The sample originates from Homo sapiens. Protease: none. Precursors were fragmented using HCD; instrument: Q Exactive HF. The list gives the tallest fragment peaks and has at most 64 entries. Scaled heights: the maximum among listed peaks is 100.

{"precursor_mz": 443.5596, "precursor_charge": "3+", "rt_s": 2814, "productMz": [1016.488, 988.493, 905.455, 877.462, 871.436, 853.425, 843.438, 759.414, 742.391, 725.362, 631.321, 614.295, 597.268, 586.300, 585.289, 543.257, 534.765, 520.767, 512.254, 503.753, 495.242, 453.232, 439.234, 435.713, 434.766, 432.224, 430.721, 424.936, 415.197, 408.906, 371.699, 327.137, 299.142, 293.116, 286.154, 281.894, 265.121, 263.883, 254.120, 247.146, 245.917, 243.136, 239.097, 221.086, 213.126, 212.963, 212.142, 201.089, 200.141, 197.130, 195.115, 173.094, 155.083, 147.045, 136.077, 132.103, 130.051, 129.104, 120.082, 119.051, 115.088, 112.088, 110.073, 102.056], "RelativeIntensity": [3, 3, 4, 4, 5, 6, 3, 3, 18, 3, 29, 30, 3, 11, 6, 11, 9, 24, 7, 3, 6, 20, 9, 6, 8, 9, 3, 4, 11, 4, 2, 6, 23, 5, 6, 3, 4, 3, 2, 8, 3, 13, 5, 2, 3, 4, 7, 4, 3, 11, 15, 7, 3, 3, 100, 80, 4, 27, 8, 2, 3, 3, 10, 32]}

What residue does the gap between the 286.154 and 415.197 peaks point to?
Spacing 129.043 -> glutamate (E), residue mass 129.043.

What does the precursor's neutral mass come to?
1327.657 Da = 3 × (m/z − 1.00728).

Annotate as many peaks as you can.
imm(Y) 136.077, y1 132.103, imm(E) 102.056, b5 614.295, internal YY-CO 299.142, b7 2+ 453.232, b6 742.391, y2-H2O 243.136, a5 586.300, b3 415.197, b4 543.257, b8 2+ 534.765, internal YY 327.137, b2 286.154, internal YE 293.116, b7 905.455, internal YE-CO 265.121, a7 877.462, b6-NH3 725.362, b5-NH3 597.268, imm(R-NH3) 112.088, internal AK 200.141, b6 2+ 371.699

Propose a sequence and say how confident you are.
REEQAKYYEL
Confidence: 99%

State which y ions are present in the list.
y1.